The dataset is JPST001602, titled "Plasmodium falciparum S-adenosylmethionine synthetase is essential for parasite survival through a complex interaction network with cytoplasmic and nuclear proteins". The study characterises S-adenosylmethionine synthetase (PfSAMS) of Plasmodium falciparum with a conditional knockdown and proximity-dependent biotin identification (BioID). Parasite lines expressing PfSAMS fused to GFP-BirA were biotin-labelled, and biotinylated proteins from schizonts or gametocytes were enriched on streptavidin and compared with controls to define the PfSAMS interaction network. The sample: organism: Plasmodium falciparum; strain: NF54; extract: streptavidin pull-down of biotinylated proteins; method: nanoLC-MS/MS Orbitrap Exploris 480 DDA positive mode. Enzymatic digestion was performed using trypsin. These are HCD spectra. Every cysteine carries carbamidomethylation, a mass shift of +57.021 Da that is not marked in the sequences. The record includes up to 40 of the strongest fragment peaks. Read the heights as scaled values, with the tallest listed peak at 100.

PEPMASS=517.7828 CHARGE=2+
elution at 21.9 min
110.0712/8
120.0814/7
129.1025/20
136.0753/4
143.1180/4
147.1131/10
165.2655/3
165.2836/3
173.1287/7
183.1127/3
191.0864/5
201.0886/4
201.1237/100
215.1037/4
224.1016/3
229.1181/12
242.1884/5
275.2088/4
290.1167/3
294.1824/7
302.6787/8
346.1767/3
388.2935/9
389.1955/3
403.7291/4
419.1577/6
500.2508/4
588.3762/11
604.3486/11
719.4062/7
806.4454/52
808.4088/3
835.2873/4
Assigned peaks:
- 147.1131: y1 +K
- 275.2088: y2 +K
- 388.2935: y3 +L
- 588.3762: y5 +AE
- 719.4062: y6 +M
- 806.4454: y7 +S
- 403.7291: y7++
- 229.1181: b2 +DI
- 129.1025: y1-H2O
- 201.1237: a2
- 201.0886: internal-AE
- 242.1884: internal-LK
- 290.1167: internal-SMA
- 419.1577: internal-SMAE
Rank 1: DISMAELKK
Confidence: firm, 99%
Alternative assignments: none close
Chemical formula: C44H79N11O15S
Monoisotopic mass: 1033.5478 Da
Precursor error: +3.2 ppm
Matched intensity: 72%
Observed mass: 1033.551 Da
Order taken from the database: D1-I2, A5-E6